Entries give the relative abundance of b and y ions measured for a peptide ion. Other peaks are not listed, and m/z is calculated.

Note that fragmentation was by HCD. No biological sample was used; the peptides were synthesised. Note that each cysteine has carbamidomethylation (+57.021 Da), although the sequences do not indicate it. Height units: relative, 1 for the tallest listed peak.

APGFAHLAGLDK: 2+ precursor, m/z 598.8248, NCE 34
563.306 | 1.000 = y11^2
1028.552 | 0.608 = y10
147.113 | 0.481 = y1
753.425 | 0.432 = y7
824.462 | 0.411 = y8
503.282 | 0.368 = y5
262.140 | 0.298 = y2
616.366 | 0.281 = y6
514.780 | 0.265 = y10^2
169.097 | 0.236 = b2
226.119 | 0.236 = b3
694.367 | 0.182 = b7
373.187 | 0.177 = b4
432.245 | 0.161 = y4
971.531 | 0.138 = y9
377.216 | 0.121 = y7^2
486.269 | 0.105 = y9^2
1050.537 | 0.102 = b11
935.510 | 0.093 = b10
412.735 | 0.085 = y8^2
1125.605 | 0.082 = y11
822.426 | 0.068 = b9
765.404 | 0.056 = b8
581.283 | 0.055 = b6
444.224 | 0.051 = b5
375.224 | 0.026 = y3

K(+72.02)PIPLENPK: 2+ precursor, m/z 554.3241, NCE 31
697.388 | 1.000 = y6
411.260 | 0.738 = b3
147.113 | 0.346 = y1
298.176 | 0.295 = b2
907.525 | 0.234 = y8
349.198 | 0.160 = y6^2
600.335 | 0.159 = y5
810.472 | 0.158 = y7
244.166 | 0.143 = y2
358.208 | 0.120 = y3
487.251 | 0.096 = y4
300.671 | 0.044 = y5^2
454.266 | 0.040 = y8^2
621.397 | 0.031 = b5
405.740 | 0.026 = y7^2
864.483 | 0.008 = b7
432.745 | 0.006 = b7^2
481.271 | 0.005 = b8^2
375.723 | 0.004 = b6^2

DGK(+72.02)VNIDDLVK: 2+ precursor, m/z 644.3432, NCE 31
373.172 | 1.000 = b3
816.446 | 0.563 = y7
915.515 | 0.559 = y8
147.113 | 0.161 = y1
589.319 | 0.144 = y5
702.403 | 0.122 = y6
359.265 | 0.089 = y3
474.292 | 0.082 = y4
246.181 | 0.076 = y2
173.056 | 0.066 = b2
472.240 | 0.038 = b4
699.367 | 0.032 = b6
586.283 | 0.028 = b5
558.319 | 0.019 = y9^2
1115.631 | 0.005 = y9
929.421 | 0.005 = b8
465.214 | 0.003 = b8^2
814.394 | 0.001 = b7
1172.652 | 0.001 = y10
1042.505 | 0.001 = b9

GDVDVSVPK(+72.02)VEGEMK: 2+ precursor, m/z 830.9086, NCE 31
989.497 | 1.000 = y8
387.151 | 0.501 = b4
1175.598 | 0.309 = y10
272.124 | 0.307 = b3
464.217 | 0.202 = y4
147.113 | 0.175 = y1
593.260 | 0.169 = y5
486.219 | 0.167 = b5
1088.566 | 0.107 = y9
573.251 | 0.104 = b6
1274.666 | 0.086 = y11
495.252 | 0.080 = y8^2
692.328 | 0.075 = y6
692.336 | 0.075 = b13^2
173.056 | 0.063 = b2
278.153 | 0.050 = y2
1389.693 | 0.049 = y12
672.320 | 0.045 = b7
599.304 | 0.033 = b11^2
892.444 | 0.026 = y7
588.302 | 0.011 = y10^2
969.489 | 0.011 = b9
744.884 | 0.007 = y13^2

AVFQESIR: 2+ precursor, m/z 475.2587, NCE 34
779.405 | 1.000 = y6
504.278 | 0.503 = y4
632.336 | 0.468 = y5
175.119 | 0.291 = y1
171.113 | 0.190 = b2
375.235 | 0.184 = y3
288.203 | 0.035 = y2
390.206 | 0.026 = y6^2
878.473 | 0.022 = y7
318.181 | 0.014 = b3
316.672 | 0.011 = y5^2

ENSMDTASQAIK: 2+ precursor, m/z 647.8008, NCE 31
833.436 | 1.000 = y8
718.409 | 0.797 = y7
147.113 | 0.783 = y1
617.362 | 0.451 = y6
546.325 | 0.404 = y5
1051.509 | 0.398 = y10
244.093 | 0.392 = b2
331.125 | 0.381 = b3
331.234 | 0.258 = y3
964.477 | 0.249 = y9
359.708 | 0.227 = y7^2
260.197 | 0.217 = y2
459.293 | 0.115 = y4
1148.489 | 0.043 = b11
462.165 | 0.017 = b4

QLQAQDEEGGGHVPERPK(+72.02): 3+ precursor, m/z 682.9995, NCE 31
698.383 | 1.000 = y5
839.395 | 0.391 = y15^2
739.847 | 0.344 = y13^2
110.071 | 0.244 = y1^2
370.208 | 0.206 = b3
803.876 | 0.195 = y14^2
242.150 | 0.182 = b2
553.291 | 0.168 = y10^2
903.424 | 0.125 = y16^2
1250.540 | 0.109 = b12
797.452 | 0.096 = y6
1105.575 | 0.091 = y10
617.812 | 0.084 = y11^2
625.773 | 0.083 = b12^2
934.510 | 0.038 = y7
219.134 | 0.037 = y1
991.532 | 0.036 = y8
349.695 | 0.024 = y5^2
441.246 | 0.021 = b4
1048.553 | 0.019 = y9
675.308 | 0.017 = b13^2
467.759 | 0.015 = y7^2
959.966 | 0.013 = y17^2
601.330 | 0.013 = y4
1234.617 | 0.012 = y11
524.780 | 0.012 = y9^2
1677.783 | 0.011 = y15
1478.687 | 0.009 = y13
1363.660 | 0.009 = y12